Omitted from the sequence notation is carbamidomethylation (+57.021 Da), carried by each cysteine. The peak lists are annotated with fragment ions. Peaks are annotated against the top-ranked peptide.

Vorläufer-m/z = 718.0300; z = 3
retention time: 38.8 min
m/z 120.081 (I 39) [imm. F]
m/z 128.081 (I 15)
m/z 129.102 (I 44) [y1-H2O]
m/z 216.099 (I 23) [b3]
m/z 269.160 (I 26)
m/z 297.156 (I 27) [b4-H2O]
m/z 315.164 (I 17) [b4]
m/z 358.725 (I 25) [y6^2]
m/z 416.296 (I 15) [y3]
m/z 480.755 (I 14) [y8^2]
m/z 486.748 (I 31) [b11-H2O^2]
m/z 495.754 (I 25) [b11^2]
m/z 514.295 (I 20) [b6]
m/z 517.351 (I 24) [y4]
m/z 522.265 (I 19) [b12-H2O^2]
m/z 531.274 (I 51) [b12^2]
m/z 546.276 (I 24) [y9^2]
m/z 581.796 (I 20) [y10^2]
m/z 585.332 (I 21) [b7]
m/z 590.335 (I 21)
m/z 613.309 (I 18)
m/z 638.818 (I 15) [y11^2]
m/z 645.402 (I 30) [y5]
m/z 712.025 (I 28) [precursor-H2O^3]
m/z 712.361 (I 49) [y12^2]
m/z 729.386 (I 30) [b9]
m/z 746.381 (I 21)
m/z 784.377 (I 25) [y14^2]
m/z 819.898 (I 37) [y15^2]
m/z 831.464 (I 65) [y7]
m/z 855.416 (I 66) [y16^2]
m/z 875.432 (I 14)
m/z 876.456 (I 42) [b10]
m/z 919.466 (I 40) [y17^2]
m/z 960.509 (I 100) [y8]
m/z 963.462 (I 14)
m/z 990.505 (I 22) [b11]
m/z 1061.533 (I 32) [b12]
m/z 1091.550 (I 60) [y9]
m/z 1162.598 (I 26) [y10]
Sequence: GGTVKAASGFNAMEDAQTLRK (confident, 99%)
Elemental formula: C90H150N28O31S | Calculated mass: 2151.0743 Da | Error: -2.8 ppm | Taxon: Homo sapiens | Neutral mass: 2151.068 Da | Stretches of unproven order: G1-T3, S8-G9, L19-K21

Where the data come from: The origin of the sample is Homo sapiens. Peptides were produced with trypsin as the protease. Fragmentation method: HCD.